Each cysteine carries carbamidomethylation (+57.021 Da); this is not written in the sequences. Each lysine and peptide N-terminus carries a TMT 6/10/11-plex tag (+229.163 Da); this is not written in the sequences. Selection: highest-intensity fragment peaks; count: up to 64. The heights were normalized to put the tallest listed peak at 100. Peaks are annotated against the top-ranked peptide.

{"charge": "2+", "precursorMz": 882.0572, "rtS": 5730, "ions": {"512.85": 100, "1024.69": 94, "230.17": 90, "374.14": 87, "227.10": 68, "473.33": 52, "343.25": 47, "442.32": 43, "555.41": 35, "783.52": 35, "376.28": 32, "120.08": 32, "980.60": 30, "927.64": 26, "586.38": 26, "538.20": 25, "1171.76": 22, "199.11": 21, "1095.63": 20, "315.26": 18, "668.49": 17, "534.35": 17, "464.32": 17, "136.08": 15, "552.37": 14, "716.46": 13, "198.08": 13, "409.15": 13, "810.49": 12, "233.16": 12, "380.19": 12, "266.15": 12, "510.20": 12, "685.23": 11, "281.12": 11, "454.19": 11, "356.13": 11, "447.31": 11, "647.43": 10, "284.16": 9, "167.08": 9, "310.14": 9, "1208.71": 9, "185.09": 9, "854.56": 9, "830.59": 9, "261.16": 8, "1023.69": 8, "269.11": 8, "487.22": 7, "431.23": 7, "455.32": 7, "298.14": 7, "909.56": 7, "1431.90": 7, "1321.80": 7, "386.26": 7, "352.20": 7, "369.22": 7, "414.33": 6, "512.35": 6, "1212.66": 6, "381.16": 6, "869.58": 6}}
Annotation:
y1: 376.28
y2: 447.31
y3: 534.35
y4: 647.43
y5: 810.49
y6: 909.56
y7: 980.60
y8: 1095.63
y9: 1208.71
y10: 1321.80
b1: 343.25
b2: 442.32
b3: 555.41
b4: 668.49
b5: 783.52
b6: 854.56
a1: 315.26
a2: 414.33
imm(Y): 136.08
tag ion: 230.17
Suggested sequence: LVLLN[+0.9840]AVYLSAK
Assignment confidence: 99%
Modifications: deamidation on N5
Formula: C78[13C]8H145N15[15N]2O21
Precursor mass error: -0.7 ppm
Matched intensity: 35%
Bonds covered: 11 of 11
Source protein: Serpin family G member 1 (SERPING1, A0A8P0NZC4)
Protein's organism: Canis lupus
Residues the ladder does not order: none

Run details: Biological source: Canis lupus. Serum proteins reduced, alkylated, acetone precipitated, trypsin digested, TMT six-plex labeled, combined with internal standard pool; nanoLC C18 120 min gradient, Q Exactive Plus DDA Top8. Sample details: material: serum. Proteins were digested with trypsin.